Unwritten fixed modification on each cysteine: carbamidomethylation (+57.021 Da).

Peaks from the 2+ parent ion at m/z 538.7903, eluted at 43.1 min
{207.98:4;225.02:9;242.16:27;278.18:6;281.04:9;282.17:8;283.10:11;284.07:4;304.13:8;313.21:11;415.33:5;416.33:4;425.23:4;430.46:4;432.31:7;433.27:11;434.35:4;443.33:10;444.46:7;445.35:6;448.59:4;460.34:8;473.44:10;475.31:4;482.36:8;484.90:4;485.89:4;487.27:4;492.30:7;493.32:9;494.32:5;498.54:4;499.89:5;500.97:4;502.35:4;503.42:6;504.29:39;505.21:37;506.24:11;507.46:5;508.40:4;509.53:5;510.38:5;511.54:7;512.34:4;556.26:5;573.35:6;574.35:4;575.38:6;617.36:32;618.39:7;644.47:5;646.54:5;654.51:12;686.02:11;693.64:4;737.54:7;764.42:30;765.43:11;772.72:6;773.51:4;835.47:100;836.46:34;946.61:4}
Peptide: LQAFIAEER (prob. 0.99)
Calculated mass: 1075.5662 Da
Error: -0.2 ppm
Bond coverage: 6 of 8
Measured neutral mass: 1075.566 Da
Interpreted peaks: 225.02 b_2-NH3; 242.16 b_2; 304.13 y_2; 313.21 b_3; 432.31 a_4; 433.27 y_3; 434.35 y_3 isotope; 443.33 b_4-NH3; 460.34 b_4; 473.44 y_8-H2O++; 487.27 y_4-NH3; 504.29 y_4; 556.26 b_5-NH3; 573.35 b_5; 617.36 y_5; 618.39 y_5 isotope; 644.47 b_6; 764.42 y_6; 765.43 y_6 isotope; 835.47 y_7; 836.46 y_7 isotope

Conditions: Sample origin: Trypanosoma cruzi Dm28c. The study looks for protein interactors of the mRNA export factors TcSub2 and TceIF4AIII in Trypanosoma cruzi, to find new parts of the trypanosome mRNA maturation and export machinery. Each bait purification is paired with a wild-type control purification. Sample conditions: strain: Dm28c; genotype: wild type. Digested with trypsin. Recorded on LTQ Orbitrap XL ETD. Low-resolution MS/MS; allow 0.5 m/z on fragment masses.